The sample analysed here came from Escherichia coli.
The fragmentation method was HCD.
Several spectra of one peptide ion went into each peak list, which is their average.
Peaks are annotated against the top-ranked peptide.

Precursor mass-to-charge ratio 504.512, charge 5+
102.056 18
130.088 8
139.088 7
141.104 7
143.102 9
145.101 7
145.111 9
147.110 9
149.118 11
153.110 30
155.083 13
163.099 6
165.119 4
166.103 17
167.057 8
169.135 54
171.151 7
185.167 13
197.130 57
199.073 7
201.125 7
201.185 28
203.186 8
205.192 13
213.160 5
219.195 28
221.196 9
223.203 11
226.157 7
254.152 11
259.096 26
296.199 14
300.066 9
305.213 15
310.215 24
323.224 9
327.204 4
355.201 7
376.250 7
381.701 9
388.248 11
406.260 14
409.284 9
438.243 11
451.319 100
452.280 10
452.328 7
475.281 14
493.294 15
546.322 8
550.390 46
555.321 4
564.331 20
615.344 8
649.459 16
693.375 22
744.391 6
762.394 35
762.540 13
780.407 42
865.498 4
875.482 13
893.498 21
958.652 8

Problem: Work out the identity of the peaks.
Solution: immonium E (102.06), int(GPV) (254.15), int(PVV) (296.20), cleaved tag (305.21), int(PVI) (310.22), int(TGPV) (355.20), b1+ (406.26), int(VPVI) (409.28), y1+ (451.32), y1+ iso1 (452.33), b2-H2O+ (475.28), b2+ (493.29), b3-H2O+ (546.32), y2+ (550.39), b3+ (564.33), y3+ (649.46), b4+ (693.38), b5-H2O+ (762.39), y4+ (762.54), b5+ (780.41), a6+ (865.50), b6-H2O+ (875.48), b6+ (893.50), y6+ (958.65)

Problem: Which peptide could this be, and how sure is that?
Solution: [+304.2054]-TSAESILTTGPVVPVIVVK[+304.2054], firm

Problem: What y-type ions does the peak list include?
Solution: y1, y2, y3, y4 and y6.

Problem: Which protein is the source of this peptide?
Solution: KHG/KDPG aldolase (eda, P0A955), residues 6 to 24.

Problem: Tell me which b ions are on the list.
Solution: b1, b2, b3, b4, b5 and b6.

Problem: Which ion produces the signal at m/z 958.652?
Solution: m/z: 958.652 | Ion: y6+ | Description: the last 6 residues (PVIVVK), charge 1+